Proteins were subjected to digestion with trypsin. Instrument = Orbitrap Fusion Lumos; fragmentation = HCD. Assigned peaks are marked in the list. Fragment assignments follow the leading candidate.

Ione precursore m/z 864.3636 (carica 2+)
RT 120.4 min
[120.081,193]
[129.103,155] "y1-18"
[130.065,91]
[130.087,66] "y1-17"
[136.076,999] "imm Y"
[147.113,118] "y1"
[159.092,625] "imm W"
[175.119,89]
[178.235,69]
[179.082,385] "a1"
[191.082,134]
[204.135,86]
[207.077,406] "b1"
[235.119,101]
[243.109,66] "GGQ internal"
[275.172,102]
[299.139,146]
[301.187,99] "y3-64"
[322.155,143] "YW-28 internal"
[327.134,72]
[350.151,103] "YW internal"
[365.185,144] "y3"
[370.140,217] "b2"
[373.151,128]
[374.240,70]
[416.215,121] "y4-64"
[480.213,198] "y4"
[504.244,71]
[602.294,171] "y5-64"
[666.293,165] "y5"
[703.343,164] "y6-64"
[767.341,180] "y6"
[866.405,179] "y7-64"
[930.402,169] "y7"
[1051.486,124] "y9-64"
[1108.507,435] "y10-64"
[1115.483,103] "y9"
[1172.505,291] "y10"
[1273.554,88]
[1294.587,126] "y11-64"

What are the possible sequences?
[Carbamyl]-YYWGGQYTWDM[Oxidation]AK
Assignment confidence: 90%

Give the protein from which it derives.
Fibrinogen beta chain (FGB, P02675), residues 446 to 458.

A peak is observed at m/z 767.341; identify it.
The peak at m/z 767.341 belongs to y6, i.e. the last 6 residues (TWDMAK), charge 1+.

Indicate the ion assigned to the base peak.
m/z 136.076 represents imm Y, namely the immonium ion of tyrosine.